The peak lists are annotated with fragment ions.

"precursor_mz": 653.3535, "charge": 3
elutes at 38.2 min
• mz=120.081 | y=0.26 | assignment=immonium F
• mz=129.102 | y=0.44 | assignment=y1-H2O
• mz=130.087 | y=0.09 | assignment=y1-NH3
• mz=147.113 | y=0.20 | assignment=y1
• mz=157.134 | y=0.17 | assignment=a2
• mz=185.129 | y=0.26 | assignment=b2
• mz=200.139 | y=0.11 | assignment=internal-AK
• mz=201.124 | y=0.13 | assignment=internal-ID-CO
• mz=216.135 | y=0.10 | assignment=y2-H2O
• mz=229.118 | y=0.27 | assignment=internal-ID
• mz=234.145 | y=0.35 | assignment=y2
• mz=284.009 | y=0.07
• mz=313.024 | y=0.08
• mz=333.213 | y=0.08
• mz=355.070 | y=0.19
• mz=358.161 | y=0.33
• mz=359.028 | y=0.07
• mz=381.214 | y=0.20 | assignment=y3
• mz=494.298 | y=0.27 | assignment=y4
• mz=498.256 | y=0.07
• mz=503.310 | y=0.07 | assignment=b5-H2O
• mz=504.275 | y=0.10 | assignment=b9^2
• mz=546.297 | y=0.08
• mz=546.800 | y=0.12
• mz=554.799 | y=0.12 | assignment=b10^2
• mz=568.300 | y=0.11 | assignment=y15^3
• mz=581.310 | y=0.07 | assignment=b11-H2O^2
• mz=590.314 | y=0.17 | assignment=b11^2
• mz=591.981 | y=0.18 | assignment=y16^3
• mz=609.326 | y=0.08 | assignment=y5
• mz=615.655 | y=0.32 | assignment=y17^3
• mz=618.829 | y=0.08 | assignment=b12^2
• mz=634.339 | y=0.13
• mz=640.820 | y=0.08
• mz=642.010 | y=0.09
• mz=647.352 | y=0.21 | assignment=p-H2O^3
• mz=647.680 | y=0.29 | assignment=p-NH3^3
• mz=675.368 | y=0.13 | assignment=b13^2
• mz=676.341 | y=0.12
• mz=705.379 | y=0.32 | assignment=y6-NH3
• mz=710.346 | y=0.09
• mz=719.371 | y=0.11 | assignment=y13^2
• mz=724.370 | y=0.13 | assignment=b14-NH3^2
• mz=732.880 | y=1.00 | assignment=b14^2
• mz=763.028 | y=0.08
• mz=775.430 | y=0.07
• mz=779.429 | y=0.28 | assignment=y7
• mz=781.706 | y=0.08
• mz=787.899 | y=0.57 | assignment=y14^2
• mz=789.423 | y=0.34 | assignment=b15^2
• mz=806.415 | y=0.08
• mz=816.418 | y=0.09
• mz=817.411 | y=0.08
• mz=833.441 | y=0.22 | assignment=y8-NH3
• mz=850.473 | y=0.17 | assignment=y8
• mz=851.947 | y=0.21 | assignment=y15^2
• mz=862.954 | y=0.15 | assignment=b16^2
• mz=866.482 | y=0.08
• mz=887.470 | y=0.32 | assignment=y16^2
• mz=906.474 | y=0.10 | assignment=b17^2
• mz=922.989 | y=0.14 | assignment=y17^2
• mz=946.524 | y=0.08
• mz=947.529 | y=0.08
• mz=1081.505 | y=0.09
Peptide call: LAAKHRESNTAGIDIFSK, 99%
Mods: none; Matched intensity: 79%; Taxon: Homo sapiens; Observed mass: 1957.039 Da

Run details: The sample analysed here came from Homo sapiens. The proteins underwent trypsin digestion. Fragmentation used: HCD.